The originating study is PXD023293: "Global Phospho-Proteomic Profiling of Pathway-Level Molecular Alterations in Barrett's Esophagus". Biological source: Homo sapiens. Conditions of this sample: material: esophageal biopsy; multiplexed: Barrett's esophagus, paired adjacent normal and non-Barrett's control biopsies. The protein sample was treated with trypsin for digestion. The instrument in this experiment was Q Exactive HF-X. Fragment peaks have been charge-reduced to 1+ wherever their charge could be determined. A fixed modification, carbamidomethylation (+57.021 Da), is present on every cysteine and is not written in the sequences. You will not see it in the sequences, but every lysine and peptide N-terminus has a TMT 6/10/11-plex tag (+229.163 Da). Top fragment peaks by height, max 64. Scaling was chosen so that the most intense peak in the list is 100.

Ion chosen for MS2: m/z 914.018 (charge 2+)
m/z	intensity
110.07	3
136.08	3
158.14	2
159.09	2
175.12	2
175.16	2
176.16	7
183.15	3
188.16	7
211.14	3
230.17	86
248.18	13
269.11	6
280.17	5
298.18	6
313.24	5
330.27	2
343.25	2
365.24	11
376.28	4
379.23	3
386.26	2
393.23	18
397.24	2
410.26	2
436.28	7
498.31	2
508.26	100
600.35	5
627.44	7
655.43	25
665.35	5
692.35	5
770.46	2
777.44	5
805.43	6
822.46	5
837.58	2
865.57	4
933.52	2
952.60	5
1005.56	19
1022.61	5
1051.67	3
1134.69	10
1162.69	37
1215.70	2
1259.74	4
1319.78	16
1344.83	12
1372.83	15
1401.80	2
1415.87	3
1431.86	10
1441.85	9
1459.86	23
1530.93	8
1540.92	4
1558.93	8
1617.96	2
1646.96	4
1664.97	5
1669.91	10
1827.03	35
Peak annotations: {"269.11": "y2", "665.35": "y6", "1022.61": "y7", "1319.78": "y10", "393.23": "b1", "508.26": "b2", "692.35": "b4", "805.43": "b5", "1162.69": "b6", "1259.74": "b7", "1372.83": "b8", "1459.86": "b9", "1558.93": "b10", "1441.85": "b9-H2O", "1540.92": "b10-H2O", "365.24": "a1", "777.44": "a5", "1134.69": "a6", "1344.83": "a8", "1431.86": "a9", "1530.93": "a10", "1827.03": "precursor", "183.15": "internal-PL-CO", "211.14": "internal-PL", "280.17": "internal-PSL-H2O", "298.18": "internal-PSL", "397.24": "internal-PLSV", "655.43": "internal-PSLK", "865.57": "internal-PSLKPL", "136.08": "immonium Y", "230.17": "tag ion"}
Candidates, best first:
#1 YDPSLKPLSVSY | 0.99
Molecular formula: C80[13C]8H137N15[15N]2O24 | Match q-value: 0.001 | Protein's organism: Homo sapiens | Observed mass: 1826.021 Da | Specificity: one end was not made by the enzyme